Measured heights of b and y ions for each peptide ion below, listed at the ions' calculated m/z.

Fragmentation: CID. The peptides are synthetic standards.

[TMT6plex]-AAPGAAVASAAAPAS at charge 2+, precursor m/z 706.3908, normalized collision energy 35
Mz 274.1397 intensity 34 ann y3
Mz 301.2073 intensity 2 ann b1
Mz 345.1768 intensity 8 ann y4
Mz 372.2444 intensity 3 ann b2
Mz 416.2140 intensity 1 ann y5
Mz 574.2831 intensity 2 ann y7
Mz 597.3558 intensity 1 ann b5
Mz 645.3203 intensity 2 ann y8
Mz 668.3929 intensity 3 ann b6
Mz 767.4613 intensity 5 ann b7
Mz 838.4984 intensity 5 ann b8
Mz 925.5305 intensity 2 ann b9
Mz 996.5676 intensity 6 ann b10
Mz 1040.5371 intensity 5 ann y13
Mz 1067.6046 intensity 17 ann b11
Mz 1111.5742 intensity 1 ann y14
Mz 1138.6418 intensity 100 ann b12

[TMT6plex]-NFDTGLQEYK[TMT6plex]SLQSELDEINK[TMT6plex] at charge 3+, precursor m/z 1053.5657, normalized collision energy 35
Mz 344.2131 intensity 4 ann b1
Mz 376.2757 intensity 8 ann y1
Mz 490.3187 intensity 13 ann y2
Mz 491.2816 intensity 8 ann b2
Mz 588.8191 intensity 3 ann y8++
Mz 603.4027 intensity 13 ann y3
Mz 606.3085 intensity 56 ann b3
Mz 707.3562 intensity 6 ann b4
Mz 732.4453 intensity 52 ann y4
Mz 764.3776 intensity 8 ann b5
Mz 827.9457 intensity 34 ann b10++
Mz 847.4723 intensity 18 ann y5
Mz 871.4617 intensity 13 ann b11++
Mz 877.4617 intensity 10 ann b6
Mz 928.0037 intensity 23 ann b12++
Mz 931.5354 intensity 6 ann y12++
Mz 960.5563 intensity 20 ann y6
Mz 992.0330 intensity 47 ann b13++
Mz 1005.5203 intensity 13 ann b7
Mz 1013.0671 intensity 18 ann y13++
Mz 1035.5491 intensity 5 ann b14++
Mz 1077.5884 intensity 10 ann y14++
Mz 1089.5989 intensity 8 ann y7
Mz 1100.0703 intensity 35 ann b15++
Mz 1134.5629 intensity 21 ann b8
Mz 1141.6177 intensity 10 ann y15++
Mz 1156.6123 intensity 18 ann b16++
Mz 1176.6310 intensity 26 ann y8
Mz 1198.1597 intensity 3 ann y16++
Mz 1214.1259 intensity 100 ann b17++
Mz 1226.6704 intensity 13 ann y17++
Mz 1277.1942 intensity 100 ann y18++
Mz 1278.6471 intensity 38 ann b18++
Mz 1297.6262 intensity 8 ann b9
Mz 1304.6896 intensity 10 ann y9
Mz 1335.1892 intensity 20 ann b19++
Mz 1392.2106 intensity 16 ann b20++
Mz 1408.2419 intensity 5 ann y20++
Mz 1417.7736 intensity 8 ann y10
Mz 1504.8057 intensity 15 ann y11
Mz 1654.8840 intensity 2 ann b10
Mz 1862.0635 intensity 1 ann y12

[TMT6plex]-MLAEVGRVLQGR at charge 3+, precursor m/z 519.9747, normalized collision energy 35
Mz 175.1190 intensity 3 ann y1
Mz 232.1404 intensity 3 ann y2
Mz 360.1990 intensity 7 ann y3
Mz 361.2107 intensity 7 ann b1
Mz 364.7299 intensity 2 ann y6++
Mz 393.2407 intensity 2 ann y7++
Mz 442.7749 intensity 100 ann y8++
Mz 473.2831 intensity 16 ann y4
Mz 474.2948 intensity 15 ann b2
Mz 493.7864 intensity 16 ann b7++
Mz 507.2962 intensity 1 ann y9++
Mz 542.8147 intensity 10 ann y10++
Mz 545.3318 intensity 17 ann b3
Mz 572.3515 intensity 20 ann y5
Mz 599.8626 intensity 22 ann b9++
Mz 663.8919 intensity 25 ann b10++
Mz 674.3745 intensity 67 ann b4
Mz 692.4026 intensity 18 ann b11++
Mz 728.4526 intensity 1 ann y6
Mz 773.4429 intensity 6 ann b5
Mz 830.4644 intensity 3 ann b6

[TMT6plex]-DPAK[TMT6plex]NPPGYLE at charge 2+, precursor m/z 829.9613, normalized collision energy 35
Mz 345.1971 intensity 39 ann b1
Mz 442.2499 intensity 2 ann b2
Mz 492.7976 intensity 23 ann b5++
Mz 513.2870 intensity 4 ann b3
Mz 541.3240 intensity 14 ann b6++
Mz 578.2820 intensity 10 ann y5
Mz 589.8503 intensity 2 ann b7++
Mz 609.3400 intensity 2 ann y9++
Mz 618.3611 intensity 27 ann b8++
Mz 657.8664 intensity 17 ann y10++
Mz 675.3348 intensity 99 ann y6
Mz 699.8927 intensity 100 ann b9++
Mz 756.4348 intensity 91 ann b10++
Mz 789.3777 intensity 8 ann y7
Mz 870.5449 intensity 22 ann b4
Mz 984.5878 intensity 87 ann b5
Mz 1081.6406 intensity 5 ann b6
Mz 1146.6356 intensity 5 ann y8
Mz 1217.6727 intensity 1 ann y9
Mz 1314.7255 intensity 52 ann y10
Mz 1398.7782 intensity 1 ann b9